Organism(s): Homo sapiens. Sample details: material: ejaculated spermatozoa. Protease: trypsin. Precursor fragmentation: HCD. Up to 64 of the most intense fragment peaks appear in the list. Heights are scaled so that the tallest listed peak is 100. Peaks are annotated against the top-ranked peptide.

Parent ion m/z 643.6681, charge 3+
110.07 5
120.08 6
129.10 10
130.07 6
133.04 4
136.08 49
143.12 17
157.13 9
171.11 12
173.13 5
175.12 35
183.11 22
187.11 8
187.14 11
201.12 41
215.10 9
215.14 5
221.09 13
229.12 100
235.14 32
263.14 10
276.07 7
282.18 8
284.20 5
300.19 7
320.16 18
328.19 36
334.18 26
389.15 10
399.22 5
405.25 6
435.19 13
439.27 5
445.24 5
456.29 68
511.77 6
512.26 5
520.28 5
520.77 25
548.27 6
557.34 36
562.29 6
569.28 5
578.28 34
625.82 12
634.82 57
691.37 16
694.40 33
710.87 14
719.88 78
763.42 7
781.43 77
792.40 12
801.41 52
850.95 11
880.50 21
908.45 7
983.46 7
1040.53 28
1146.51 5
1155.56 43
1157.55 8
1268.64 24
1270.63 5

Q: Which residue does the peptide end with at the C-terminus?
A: Arginine, R.

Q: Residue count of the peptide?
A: 17 residues in total.

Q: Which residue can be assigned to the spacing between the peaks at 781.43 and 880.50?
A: The gap comes to 99.07. The residue that fits is valine (V), residue mass 99.07.

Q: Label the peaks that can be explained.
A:
- H immonium, 110.07
- C(cam) immonium, 133.04
- Y immonium, 136.08
- int GI-CO, 143.12
- int GI, 171.11
- y1+, 175.12
- int VS, 187.11
- a2+, 201.12
- int DV, 215.10
- int YG, 221.09
- b2+, 229.12
- int VY-CO, 235.14
- int VY, 263.14
- int DC(cam), 276.07
- int PAL, 282.18
- int GIL, 284.20
- a3+, 300.19
- int VYG, 320.16
- b3+, 328.19
- int YGI, 334.18
- int LDC(cam), 389.15
- int GILD, 399.22
- int DVYG, 435.19
- y4-NH3+, 439.27
- y4+, 456.29
- y9-H2O++, 511.77
- a5+, 520.28
- y9++, 520.77
- b5+, 548.27
- y5+, 557.34
- y10-H2O++, 569.28
- y10++, 578.28
- y11-H2O++, 625.82
- y11++, 634.82
- y12++, 691.37
- y6+, 694.40
- y13-H2O++, 710.87
- y13++, 719.88
- y7-H2O+, 763.42
- y7+, 781.43
- y14-H2O++, 792.40
- y14++, 801.41
- y15++, 850.95
- y8+, 880.50
- y9+, 1040.53
- y10+, 1155.56
- y11+, 1268.64

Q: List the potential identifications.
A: LDVYGILDC(cam)VSHTPALR, 0.99

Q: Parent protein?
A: Glutathione S-transferase omega-2 (GSTO2, Q9H4Y5), residues 185 to 201.